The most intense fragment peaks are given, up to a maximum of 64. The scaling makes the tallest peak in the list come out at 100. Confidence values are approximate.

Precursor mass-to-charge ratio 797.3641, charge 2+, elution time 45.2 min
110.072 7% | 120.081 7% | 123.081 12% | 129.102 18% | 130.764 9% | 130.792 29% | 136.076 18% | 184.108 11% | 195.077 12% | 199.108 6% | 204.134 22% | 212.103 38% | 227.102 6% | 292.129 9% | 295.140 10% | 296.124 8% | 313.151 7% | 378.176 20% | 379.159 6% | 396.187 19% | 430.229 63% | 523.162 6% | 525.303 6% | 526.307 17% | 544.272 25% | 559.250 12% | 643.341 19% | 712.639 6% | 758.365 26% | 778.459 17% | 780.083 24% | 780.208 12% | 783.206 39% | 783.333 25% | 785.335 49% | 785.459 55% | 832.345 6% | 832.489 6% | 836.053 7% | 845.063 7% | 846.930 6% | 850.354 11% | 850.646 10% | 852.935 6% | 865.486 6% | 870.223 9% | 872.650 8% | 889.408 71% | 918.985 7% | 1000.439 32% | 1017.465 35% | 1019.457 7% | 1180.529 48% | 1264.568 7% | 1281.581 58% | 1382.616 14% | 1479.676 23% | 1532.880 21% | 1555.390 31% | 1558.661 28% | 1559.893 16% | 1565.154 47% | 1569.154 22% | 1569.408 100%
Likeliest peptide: NPTTYQMDVNPEGK
Confidence: confident, 99%
Mods: none
Molecular formula: C67H104N18O25S
Precursor error: -0.3 ppm
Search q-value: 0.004
Protein: Epidermal growth factor receptor (EGFR, P00533)
Taxon: Homo sapiens
Residues whose order the peaks leave open: P11-E12, G13-K14
Explained peaks: y8 (889.408), y4 (430.229), y11 (1281.581), y10 (1180.529), b2 (212.103), y9 (1017.465), y9-NH3 (1000.439), y7 (758.365), y5 (544.272), y13 (1479.676), y2 (204.134), b4-H2O (396.187), y6 (643.341), y1-H2O (129.102), Imm-Y (136.076), y12 (1382.616), b2-NH3 (195.077), b5-H2O (559.250), a2 (184.108), b3-H2O (295.140), internal-YQ (292.129), b3-NH3 (296.124), b3 (313.151), internal-PE (227.102), internal-PT (199.108)

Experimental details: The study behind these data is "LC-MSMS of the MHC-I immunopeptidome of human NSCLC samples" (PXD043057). The origin of the sample is Homo sapiens. Experimental condition: material: lung tumor tissue; clinical group: non-small cell lung carcinoma; extract: MHC class I immunoprecipitation (W6/32), eluted peptides. The peptides under study were measured in the absence of a protease digestion step. The peptides were measured on orbitrap.